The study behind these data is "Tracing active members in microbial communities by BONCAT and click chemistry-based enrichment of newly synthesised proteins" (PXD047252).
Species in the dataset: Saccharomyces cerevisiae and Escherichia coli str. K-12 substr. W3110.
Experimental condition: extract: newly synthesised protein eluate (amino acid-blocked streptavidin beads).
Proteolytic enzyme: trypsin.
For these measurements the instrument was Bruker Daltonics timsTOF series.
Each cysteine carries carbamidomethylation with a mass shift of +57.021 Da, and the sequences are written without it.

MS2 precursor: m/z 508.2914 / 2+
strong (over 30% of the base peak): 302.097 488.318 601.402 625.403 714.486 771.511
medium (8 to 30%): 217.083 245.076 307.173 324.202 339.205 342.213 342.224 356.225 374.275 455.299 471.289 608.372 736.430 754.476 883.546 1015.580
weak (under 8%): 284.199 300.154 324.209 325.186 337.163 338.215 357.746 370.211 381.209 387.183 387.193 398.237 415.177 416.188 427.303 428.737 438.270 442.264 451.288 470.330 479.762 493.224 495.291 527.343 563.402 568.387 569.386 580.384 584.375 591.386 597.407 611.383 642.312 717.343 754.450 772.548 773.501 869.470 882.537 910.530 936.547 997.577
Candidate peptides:
  DEGLLNKVK | 0.99
PTMs: none | Chemical formula: C44H78N12O15 | Precursor mass error: -2.7 ppm | Species: Escherichia coli | Observed mass: 1014.568 Da | Stretches of unproven order: D1-E2, K7-V8
Fragment matches: 374.275 -> y3 | 488.318 -> y4 | 601.402 -> y5 | 714.486 -> y6 | 357.746 -> y6++ | 771.511 -> y7 | 245.076 -> b2 | 302.097 -> b3 | 415.177 -> b4 | 642.312 -> b6 | 869.470 -> b8 | 471.289 -> y4-NH3 | 584.375 -> y5-NH3 | 754.476 -> y7-NH3 | 882.537 -> y8-H2O | 442.264 -> y8-NH3++ | 217.083 -> a2 | 387.183 -> a4 | 1015.580 -> parent | 300.154 -> internal-EGL | 342.213 -> internal-NKV | 356.225 -> internal-LNK | 398.237 -> internal-GLLN | 455.299 -> internal-LNKV